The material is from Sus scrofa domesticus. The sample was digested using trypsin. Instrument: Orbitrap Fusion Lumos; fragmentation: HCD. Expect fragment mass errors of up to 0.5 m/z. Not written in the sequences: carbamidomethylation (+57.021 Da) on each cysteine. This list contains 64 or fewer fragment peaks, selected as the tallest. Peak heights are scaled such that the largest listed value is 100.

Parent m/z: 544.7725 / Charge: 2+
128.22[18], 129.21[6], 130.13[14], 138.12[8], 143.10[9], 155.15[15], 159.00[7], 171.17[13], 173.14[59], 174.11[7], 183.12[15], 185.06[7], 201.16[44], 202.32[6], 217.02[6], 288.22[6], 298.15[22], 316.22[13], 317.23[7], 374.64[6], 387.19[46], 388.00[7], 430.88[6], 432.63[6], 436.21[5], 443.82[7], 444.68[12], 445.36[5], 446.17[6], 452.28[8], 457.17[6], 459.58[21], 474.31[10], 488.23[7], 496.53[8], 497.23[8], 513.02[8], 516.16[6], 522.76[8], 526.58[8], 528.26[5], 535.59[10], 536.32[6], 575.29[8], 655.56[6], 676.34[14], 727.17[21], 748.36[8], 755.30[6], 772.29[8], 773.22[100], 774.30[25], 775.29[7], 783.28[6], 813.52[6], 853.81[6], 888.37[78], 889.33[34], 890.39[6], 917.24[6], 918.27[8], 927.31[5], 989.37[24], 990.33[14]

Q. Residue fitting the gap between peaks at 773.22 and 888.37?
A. The interval measures 115.15 and matches aspartate (D), residue mass 115.03.

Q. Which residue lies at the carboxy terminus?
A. K (lysine).

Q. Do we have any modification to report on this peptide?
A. Yes. Mods: a heavy SILAC label on K10.

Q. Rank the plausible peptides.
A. VTDPTTSTMK(+8)
Chance of being right: 99%
Competing matches: none in contention

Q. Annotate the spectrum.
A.
138.12  y1-NH3
155.15  y1
173.14  a2
183.12  b2-H2O
201.16  b2
298.15  b3-H2O
316.22  b3
387.19  y3
388.00  y3+i
444.68  y8(2+)
457.17  y4-NH3
474.31  y4
535.59  parent-H2O(2+)
575.29  y5
676.34  y6
755.30  y7-H2O
773.22  y7
774.30  y7+i
888.37  y8
889.33  y8+i
989.37  y9
990.33  y9+i

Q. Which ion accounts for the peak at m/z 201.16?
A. The peak at m/z 201.16 is the ion b2, which here means the first 2 residues (VT), charge 1+.

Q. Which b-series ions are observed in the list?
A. b2 and b3.